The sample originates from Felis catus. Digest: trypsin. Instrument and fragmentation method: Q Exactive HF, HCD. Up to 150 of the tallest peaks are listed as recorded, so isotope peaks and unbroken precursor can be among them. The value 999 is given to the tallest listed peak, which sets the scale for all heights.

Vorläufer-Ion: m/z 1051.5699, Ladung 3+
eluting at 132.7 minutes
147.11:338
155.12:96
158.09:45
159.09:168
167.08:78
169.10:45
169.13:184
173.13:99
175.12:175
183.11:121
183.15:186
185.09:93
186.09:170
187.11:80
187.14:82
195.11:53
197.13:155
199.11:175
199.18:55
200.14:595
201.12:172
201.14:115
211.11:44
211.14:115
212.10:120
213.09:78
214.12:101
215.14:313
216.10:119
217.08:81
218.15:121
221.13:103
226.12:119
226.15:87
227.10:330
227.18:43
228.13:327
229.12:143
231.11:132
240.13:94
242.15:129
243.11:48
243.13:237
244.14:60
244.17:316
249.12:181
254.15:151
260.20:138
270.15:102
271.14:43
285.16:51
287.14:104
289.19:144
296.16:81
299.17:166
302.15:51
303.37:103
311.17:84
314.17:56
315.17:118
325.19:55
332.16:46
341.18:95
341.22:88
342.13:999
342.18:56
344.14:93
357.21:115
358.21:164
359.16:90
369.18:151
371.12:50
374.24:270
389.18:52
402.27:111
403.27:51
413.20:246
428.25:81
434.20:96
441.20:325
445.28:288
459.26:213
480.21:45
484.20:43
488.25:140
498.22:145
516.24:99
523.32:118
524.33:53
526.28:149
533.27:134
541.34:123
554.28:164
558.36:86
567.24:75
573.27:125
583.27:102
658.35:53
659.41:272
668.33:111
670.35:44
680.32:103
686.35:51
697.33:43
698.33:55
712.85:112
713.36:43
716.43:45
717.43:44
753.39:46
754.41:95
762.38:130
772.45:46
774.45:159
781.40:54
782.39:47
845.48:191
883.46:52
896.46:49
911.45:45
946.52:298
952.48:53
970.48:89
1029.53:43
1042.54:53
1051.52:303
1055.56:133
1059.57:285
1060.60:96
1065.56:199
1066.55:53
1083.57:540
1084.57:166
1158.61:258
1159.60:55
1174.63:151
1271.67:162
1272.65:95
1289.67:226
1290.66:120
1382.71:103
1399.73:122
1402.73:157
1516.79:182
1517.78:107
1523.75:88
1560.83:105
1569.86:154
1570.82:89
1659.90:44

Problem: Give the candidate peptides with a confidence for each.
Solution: {"KKEPVGDESIPEDVLNLDDLTADTLANLK": "good, 90%"}

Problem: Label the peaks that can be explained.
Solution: 342.13 (internal-PED), 1083.57 (b10), 147.11 (y1), 441.20 (internal-PEDV), 946.52 (y9), 445.28 (y4), 659.41 (y6), 374.24 (y3), 1289.67 (y12), 1065.56 (b10-H2O), 845.48 (y8), 1516.79 (y14), 1084.57 (b10 isotope), 299.17 (internal-LAN), 554.28 (internal-PEDVL), 254.15 (internal-PVG), 369.18 (internal-PVGD), 1174.63 (y11), 498.22 (internal-PVGDE), 260.20 (y2), 762.38 (b14^2), 242.15 (b4^2), 541.34 (y5-NH3), 357.21 (y3-NH3), 712.85 (b13^2), 754.41 (b7), 344.14 (internal-EDV), 970.48 (b9), 341.22 (internal-LNL), 1523.75 (b14), 558.36 (y5), 428.25 (y4-NH3), 1066.55 (b10-NH3), 952.48 (b9-H2O), 883.46 (b8), 753.39 (b14-H2O^2), 713.36 (b13^2 isotope)